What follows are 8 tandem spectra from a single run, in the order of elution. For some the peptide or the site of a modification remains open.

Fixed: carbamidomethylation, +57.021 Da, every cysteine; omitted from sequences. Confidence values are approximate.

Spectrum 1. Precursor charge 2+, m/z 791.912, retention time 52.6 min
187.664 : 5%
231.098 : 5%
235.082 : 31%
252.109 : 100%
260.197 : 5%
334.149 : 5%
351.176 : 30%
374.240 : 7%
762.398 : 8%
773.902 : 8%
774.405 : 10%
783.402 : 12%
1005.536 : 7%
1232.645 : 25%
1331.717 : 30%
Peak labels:
260.197	y2
374.240	y3
762.398	y7
1232.645	y11
1331.717	y12
252.109	b2
351.176	b3
235.082	b2-NH3
334.149	b3-NH3
783.402	prec-NH3++
231.098	int. TE
Ranked matches:
1. NHVDINKSATENLK - probable

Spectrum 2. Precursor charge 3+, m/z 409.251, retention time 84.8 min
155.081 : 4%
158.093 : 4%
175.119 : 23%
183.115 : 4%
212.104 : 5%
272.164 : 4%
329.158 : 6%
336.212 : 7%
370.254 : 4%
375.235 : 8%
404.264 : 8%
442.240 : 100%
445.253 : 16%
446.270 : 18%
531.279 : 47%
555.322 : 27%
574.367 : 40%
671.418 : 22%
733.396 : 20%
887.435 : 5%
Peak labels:
404.264	y3
574.367	y5
671.418	y6
336.212	y6++
442.240	b4
555.322	b5
155.081	int. PG
Ranked matches:
1. RLGDLPGLTRK - probable

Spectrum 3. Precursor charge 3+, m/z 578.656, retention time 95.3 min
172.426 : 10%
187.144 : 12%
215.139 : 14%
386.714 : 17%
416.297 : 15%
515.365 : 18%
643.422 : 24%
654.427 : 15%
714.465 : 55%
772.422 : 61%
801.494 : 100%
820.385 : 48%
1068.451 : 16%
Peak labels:
416.297	y3
515.365	y4
643.422	y5
714.465	y6
801.494	y7
820.385	b7
Ranked matches:
1. KQFASEEISAQVLRK - probable

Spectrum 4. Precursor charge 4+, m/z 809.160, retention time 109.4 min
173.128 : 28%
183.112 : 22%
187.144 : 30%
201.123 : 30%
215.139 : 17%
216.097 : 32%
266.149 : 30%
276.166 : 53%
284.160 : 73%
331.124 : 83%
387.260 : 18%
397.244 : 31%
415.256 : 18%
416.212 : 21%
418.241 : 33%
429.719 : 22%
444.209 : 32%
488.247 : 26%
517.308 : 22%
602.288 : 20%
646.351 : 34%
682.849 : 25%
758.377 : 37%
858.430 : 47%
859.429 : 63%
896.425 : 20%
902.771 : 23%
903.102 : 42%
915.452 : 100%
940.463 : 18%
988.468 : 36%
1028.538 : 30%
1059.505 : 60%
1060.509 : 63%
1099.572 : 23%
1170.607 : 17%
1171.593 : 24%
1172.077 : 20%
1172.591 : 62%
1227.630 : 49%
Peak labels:
276.166	y2
418.241	y4
517.308	y5
646.351	y6
858.430	y8
429.719	y8++
915.452	y9
1028.538	y10
1099.572	y11
1170.607	y12
1227.630	y13
682.849	y14++
902.771	y27+++
940.463	y28+++
201.123	b2
415.256	b4
183.112	b2-H2O
284.160	b3-H2O
397.244	b4-H2O
1059.505	b21-NH3++
173.128	a2
387.260	a4
187.144	int. TI-CO
215.139	int. TI
416.212	int. KADT
903.102	y27+++ 13C
Ranked matches:
1. VTTIIGYGSPNKADTHDVHGAALGPDEVAATR - possible
2. VTTLIGYGSPNKADTHDVHGAALGPDEVAATR - possible

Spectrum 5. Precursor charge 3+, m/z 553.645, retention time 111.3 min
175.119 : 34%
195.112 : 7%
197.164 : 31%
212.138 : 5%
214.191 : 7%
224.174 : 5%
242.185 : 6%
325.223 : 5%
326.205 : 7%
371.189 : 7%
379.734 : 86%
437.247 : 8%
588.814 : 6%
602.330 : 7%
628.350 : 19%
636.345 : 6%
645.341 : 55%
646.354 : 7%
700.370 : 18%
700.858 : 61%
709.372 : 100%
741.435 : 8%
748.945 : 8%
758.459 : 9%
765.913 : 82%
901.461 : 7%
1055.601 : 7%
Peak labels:
175.119	y1
758.459	y6
379.734	y6++
437.247	y7++
645.341	y11++
709.372	y12++
765.913	y13++
242.185	b2
901.461	b8
628.350	y5-NH3
741.435	y6-NH3
700.370	y12-H2O++
700.858	y12-NH3++
224.174	b2-H2O
214.191	a2
Ranked matches:
1. KIQSSLEDISNRLR - probable

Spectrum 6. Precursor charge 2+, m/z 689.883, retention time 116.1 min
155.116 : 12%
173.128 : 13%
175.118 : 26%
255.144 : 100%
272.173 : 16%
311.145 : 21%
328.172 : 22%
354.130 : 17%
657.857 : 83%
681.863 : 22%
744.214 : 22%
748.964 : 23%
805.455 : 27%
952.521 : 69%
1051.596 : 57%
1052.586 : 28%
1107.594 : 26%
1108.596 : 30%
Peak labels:
175.118	y1
272.173	y2
805.455	y7
952.521	y8
1051.596	y9
328.172	b3
1107.594	b10
255.144	y2-NH3
311.145	b3-NH3
1108.596	b10 13C
Ranked matches:
1. GNRVFYLSVAPR - probable

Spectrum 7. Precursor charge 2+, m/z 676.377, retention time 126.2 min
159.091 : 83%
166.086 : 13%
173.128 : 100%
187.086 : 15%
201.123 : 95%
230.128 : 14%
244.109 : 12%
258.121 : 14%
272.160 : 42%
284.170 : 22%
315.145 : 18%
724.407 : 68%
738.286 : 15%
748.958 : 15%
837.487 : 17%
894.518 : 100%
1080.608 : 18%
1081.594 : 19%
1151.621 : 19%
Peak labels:
284.170	y2
724.407	y6
837.487	y7
894.518	y8
1080.608	y9
1151.621	y10
201.123	b2
272.160	b3
173.128	a2
230.128	int. AW-CO
244.109	int. WG
258.121	int. AW
315.145	int. AWG
159.091	W immonium
Ranked matches:
1. SIAWGIAQQLHK - confident

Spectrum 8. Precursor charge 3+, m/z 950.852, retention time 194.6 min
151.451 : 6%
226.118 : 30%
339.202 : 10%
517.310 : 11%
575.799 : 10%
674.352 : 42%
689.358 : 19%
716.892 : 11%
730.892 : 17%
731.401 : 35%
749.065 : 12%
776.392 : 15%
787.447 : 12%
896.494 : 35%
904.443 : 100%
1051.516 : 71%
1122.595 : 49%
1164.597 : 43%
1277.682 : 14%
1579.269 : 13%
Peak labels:
517.310	y4
689.358	y6
776.392	y7
904.443	y9
1051.516	y10
1164.597	y11
1277.682	y12
896.494	b8
1122.595	b10
674.352	b12++
730.892	b13++
787.447	b14++
226.118	int. PQ
339.202	int. PQI
Ranked matches:
1. VGLQQDRVPEPQILIIFGASGDLTQR - probable

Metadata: Field populations of the nitrogen-fixing cyanobacterium Trichodesmium were sampled over a diel cycle in the subtropical Atlantic to follow day-night oscillations of the proteome. Colonies were collected in biological triplicate at several time points, and the study asks how photosynthesis and nitrogen fixation can occur together during the day. Sample details: organism: Trichodesmium; material: colonies of mixed morphology; setting: open ocean surface, subtropical Atlantic; extract: SDS protein extract, tryptic digest. Digestion was done with trypsin. The experiment used Q Exactive HF as its mass spectrometer.